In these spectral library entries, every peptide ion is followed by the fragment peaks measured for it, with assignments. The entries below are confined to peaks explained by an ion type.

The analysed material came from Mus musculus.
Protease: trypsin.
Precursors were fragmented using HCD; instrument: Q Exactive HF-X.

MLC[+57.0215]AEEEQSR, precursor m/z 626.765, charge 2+
• 101.071,14 imm(Q)
• 102.055,5 imm(E)
• 104.053,19 imm(M)
• 133.043,45 imm(C(cam))
• 175.119,19 y1
• 217.138,100 a2
• 245.132,28 b2
• 262.152,11 y2
• 361.118,7 internal-C[+57.0215]AE
• 390.210,11 y3
• 405.163,20 b3
• 495.702,13 y8-H2O(2+)
• 504.706,23 y8(2+)
• 519.253,20 y4
• 648.295,28 y5
• 759.323,6 y6-H2O
• 777.338,48 y6
• 848.374,69 y7
• 990.403,7 y8-H2O
• 1008.406,90 y8
• 1121.480,8 y9
Confidence: 90%